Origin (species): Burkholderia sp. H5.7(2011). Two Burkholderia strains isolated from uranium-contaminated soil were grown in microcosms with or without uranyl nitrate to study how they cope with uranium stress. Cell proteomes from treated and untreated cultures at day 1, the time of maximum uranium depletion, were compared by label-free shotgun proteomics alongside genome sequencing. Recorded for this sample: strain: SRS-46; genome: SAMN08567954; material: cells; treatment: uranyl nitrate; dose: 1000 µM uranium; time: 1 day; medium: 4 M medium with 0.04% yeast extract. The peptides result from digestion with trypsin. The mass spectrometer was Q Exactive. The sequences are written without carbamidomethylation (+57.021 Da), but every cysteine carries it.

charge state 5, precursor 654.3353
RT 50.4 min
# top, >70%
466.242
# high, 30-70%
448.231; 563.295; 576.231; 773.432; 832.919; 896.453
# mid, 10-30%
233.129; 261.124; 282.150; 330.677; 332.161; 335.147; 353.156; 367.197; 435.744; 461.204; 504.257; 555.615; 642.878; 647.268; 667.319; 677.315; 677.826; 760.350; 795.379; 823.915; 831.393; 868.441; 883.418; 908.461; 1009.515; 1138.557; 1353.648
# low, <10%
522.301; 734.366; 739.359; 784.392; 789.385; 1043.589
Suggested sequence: (+43.01)-AHTLPPLPYAEDALAPTISQETIQYHYGK (0.90)
Modifications: carbamylation on the N-terminus
Chemical formula: C149H223N37O46
Calculated mass: 3266.6248 Da
Share of listed intensity explained: 82%
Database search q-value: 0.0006
Order not fixed by the main ion series: A1-T3, Y9-L14, T17-I18, S19-Q20, Y27-K29
Peak assignments:
- internal PY-CO, 233.129
- internal PY, 261.124
- b5^2, 282.150
- b6^2, 330.677
- internal PYA, 332.161
- b3-H2O, 335.147
- b3, 353.156
- y3, 367.197
- b8^2, 435.744
- b4-H2O, 448.231
- internal PYAE, 461.204
- b4, 466.242
- y4, 504.257
- y14^3, 555.615
- b5, 563.295
- internal PYAED, 576.231
- internal PYAEDA, 647.268
- y5, 667.319
- b7, 773.432
- y13^2, 784.392
- y6, 795.379
- y14-H2O^2, 823.915
- y14^2, 832.919
- y15^2, 868.441
- y7, 908.461
- y8, 1009.515
- y9, 1138.557
- y11, 1353.648